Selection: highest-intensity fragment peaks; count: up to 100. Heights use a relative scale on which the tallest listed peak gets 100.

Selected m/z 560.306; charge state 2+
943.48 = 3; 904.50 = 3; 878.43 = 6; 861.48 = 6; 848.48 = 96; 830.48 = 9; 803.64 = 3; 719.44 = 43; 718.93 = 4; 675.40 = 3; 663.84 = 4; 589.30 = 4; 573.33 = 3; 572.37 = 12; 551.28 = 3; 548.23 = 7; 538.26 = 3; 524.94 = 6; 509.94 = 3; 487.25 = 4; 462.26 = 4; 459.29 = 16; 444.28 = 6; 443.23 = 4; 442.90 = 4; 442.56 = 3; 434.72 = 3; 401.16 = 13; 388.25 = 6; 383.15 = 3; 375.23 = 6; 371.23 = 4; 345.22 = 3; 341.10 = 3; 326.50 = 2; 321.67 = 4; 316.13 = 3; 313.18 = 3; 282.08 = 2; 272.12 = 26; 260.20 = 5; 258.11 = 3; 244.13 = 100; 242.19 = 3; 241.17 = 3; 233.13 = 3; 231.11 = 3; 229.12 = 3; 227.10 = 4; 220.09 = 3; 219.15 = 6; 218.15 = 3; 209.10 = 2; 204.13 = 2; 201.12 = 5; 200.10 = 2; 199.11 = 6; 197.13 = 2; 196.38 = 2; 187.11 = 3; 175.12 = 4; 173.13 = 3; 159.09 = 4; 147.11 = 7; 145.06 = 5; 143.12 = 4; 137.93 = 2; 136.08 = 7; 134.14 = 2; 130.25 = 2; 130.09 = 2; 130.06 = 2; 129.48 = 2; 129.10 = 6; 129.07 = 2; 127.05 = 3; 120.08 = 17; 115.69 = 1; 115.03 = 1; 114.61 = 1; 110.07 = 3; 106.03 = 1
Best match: (+57.02)-DVEFLAQLK - 0.60; else D(+57.02)VEFLAQLK - 0.05
Localization is not certain.
Explained peaks for the leading candidate:
- 120.08: immonium F
- 129.10: y1-H2O
- 130.09: y1-NH3
- 145.06: a1
- 147.11: y1
- 200.10: internal AQ
- 201.12: internal VE-CO
- 229.12: internal VE
- 242.19: y2-H2O
- 244.13: a2
- 260.20: y2
- 272.12: b2
- 313.18: internal LAQ
- 371.23: y3-NH3
- 383.15: b3-H2O
- 388.25: y3
- 401.16: b3
- 459.29: y4
- 548.23: b4
- 572.37: y5
- 719.44: y6
- 830.48: y7-H2O
- 848.48: y7

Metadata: Sample source (organism): Homo sapiens. Proteins were subjected to digestion with trypsin. Fragment spectra were generated by HCD and measured on Orbitrap Fusion Lumos.